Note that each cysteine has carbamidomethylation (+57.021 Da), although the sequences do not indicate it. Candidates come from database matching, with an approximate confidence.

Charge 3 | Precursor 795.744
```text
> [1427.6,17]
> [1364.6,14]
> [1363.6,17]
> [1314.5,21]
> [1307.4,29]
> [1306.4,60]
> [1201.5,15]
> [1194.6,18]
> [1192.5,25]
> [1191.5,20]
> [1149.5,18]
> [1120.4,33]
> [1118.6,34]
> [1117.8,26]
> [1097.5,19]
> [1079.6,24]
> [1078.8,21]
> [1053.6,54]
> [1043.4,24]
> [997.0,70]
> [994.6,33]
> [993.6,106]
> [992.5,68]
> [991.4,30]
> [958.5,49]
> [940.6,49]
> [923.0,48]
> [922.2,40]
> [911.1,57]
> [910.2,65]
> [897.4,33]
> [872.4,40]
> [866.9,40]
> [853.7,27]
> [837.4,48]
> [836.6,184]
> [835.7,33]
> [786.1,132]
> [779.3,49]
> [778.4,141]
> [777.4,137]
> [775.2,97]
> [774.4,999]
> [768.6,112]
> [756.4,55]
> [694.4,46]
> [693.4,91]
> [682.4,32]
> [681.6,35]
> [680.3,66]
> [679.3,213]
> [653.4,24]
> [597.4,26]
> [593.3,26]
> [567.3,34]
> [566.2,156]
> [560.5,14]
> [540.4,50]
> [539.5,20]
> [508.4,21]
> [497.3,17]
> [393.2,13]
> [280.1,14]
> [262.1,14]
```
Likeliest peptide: R[+6.0201]CGADIPSQEADK[+4.0251]M[+15.9949]FFLIEK[+4.0251]
Match confidence: 99%
Elemental formula: C97[13C]6H155[2H]8N27O33S2; Matched intensity: 24%; Bonds covered: 10 of 19; Source protein: Interferon-induced GTP-binding protein Mx2 (MX2, P20592); Position in protein: 406-425; Order not fixed by the main ion series: R1-D5, P7-Q9, K13-F15, E19-K20
Peak labels: 280.1 [y2]; 393.2 [y3]; 540.4 [y8++]; 566.2 [b5]; 567.3 [b5 M+1]; 653.4 [y5]; 679.3 [b6]; 680.3 [b6 M+1]; 866.9 [b15++]; 940.6 [b16++]; 991.4 [b9]; 997.0 [b17++]; 1053.6 [b18++]; 1079.6 [y8]; 1120.4 [b10]; 1191.5 [b11]; 1306.4 [b12]; 1307.4 [b12 M+1]

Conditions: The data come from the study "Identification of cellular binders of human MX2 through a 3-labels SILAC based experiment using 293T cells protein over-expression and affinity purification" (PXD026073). The sample material stems from Homo sapiens. SILAC-labelled 293T cells transfected with tagged constructs; streptavidin affinity purification; pooled samples on SDS-PAGE, in-gel trypsin digestion; nanoLC C18 reversed phase, Orbitrap Velos Pro, data-dependent Top20 CID. Sample details: strain: 293T; material: cell lysate; extract: streptavidin affinity purification. Digestion protease: trypsin. Which instrument? LTQ Orbitrap Velos. Low-resolution MS/MS; allow 0.5 m/z on fragment masses.